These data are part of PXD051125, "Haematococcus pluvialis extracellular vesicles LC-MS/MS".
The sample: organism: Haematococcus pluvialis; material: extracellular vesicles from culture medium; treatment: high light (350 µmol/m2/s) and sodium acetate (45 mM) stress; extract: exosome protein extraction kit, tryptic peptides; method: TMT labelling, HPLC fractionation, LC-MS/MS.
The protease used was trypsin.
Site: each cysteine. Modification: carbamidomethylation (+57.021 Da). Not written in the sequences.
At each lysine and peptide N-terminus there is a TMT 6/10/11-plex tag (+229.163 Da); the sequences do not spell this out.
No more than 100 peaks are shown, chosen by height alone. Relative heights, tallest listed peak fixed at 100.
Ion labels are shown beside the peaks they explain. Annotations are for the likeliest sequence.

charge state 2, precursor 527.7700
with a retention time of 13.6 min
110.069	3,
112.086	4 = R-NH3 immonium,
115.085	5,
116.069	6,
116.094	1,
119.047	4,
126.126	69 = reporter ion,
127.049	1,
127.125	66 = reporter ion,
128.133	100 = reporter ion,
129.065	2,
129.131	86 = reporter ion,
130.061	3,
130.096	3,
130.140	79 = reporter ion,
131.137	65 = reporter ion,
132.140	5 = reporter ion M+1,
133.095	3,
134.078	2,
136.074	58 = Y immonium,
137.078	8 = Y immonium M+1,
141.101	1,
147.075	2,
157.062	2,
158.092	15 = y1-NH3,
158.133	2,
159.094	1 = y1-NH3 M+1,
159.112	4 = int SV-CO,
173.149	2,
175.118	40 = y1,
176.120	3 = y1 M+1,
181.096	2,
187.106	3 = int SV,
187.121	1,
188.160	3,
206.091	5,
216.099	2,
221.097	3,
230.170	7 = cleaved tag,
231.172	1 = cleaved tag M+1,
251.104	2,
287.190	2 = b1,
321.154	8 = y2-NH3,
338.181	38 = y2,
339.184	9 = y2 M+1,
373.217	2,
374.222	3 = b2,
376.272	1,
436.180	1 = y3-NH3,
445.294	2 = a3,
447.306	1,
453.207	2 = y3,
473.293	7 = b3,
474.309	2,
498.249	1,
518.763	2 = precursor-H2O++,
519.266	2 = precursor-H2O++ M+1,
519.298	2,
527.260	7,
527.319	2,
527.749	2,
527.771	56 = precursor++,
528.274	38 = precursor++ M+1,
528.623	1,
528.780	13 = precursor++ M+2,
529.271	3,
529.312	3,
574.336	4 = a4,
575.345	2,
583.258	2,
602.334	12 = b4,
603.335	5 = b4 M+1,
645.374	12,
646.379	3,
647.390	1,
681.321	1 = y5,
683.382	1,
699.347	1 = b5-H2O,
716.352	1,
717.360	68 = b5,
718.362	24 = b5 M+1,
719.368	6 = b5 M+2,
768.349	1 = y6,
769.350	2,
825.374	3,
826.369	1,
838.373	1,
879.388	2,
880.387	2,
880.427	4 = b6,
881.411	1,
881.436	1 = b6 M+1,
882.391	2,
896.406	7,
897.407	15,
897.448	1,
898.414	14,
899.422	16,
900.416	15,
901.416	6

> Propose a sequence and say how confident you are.
GSVEDYR - 99%

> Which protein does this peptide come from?
Glycine cleavage system P protein (HaLaN_19297, A0A699ZT26, Haematococcus lacustris), residues 279 to 285.

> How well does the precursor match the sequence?
Calc. m/z 527.7720, error -3.7 ppm.

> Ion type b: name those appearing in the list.
b1, b2, b3, b4, b5 and b6.

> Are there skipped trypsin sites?
None.